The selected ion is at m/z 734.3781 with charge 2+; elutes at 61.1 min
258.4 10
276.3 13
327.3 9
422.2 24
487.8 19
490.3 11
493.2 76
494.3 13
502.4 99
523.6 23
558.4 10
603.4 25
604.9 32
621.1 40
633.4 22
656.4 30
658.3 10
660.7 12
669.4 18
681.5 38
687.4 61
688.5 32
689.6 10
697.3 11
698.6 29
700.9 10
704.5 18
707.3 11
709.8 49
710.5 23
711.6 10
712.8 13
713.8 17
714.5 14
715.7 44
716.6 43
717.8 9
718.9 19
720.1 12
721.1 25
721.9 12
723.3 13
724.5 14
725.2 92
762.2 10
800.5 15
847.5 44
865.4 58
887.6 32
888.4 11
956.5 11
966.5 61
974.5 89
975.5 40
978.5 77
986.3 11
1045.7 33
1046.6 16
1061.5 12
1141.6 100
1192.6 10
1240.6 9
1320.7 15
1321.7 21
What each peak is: 502.4 -> y4+; 865.4 -> y7+ +EPH; 978.5 -> y8+ +L; 1141.6 -> y9+ +Y; 1240.6 -> y10+ +V; 621.1 -> y10++; 656.4 -> y11++ +A; 327.3 -> b4+; 490.3 -> b5+ +Y; 603.4 -> b6+ +L; 966.5 -> b9+ +EPH; 1192.6 -> b11+ +PE; 1321.7 -> b12+ +E; 714.5 -> b7-H2O+; 725.2 -> parent-H2O++
Best candidate: GVAVYLEPHPEEK
Match confidence: 0.99
Modifications: none; Molecular formula: C67H102N16O21; Monoisotopic mass: 1466.7405 Da; Matched intensity: 36%; Cleavages seen: 8 of 12; Protein match: Ubiquitin carboxyl-terminal hydrolase 15 (UBP15, P50101); Location: 82-94; Organism: Saccharomyces cerevisiae; Measured neutral mass: 1466.742 Da; Residues whose order the peaks leave open: G1-V2, E7-H9, P10-E11

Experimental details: Sample: Saccharomyces cerevisiae. Experimental condition: material: mother cells; treatment: alpha-factor synchronization; time: one cell cycle after G1 release; fraction: fraction 6. Protease used: trypsin. Measured on LTQ Orbitrap. Expect fragment mass errors of up to 0.5 m/z.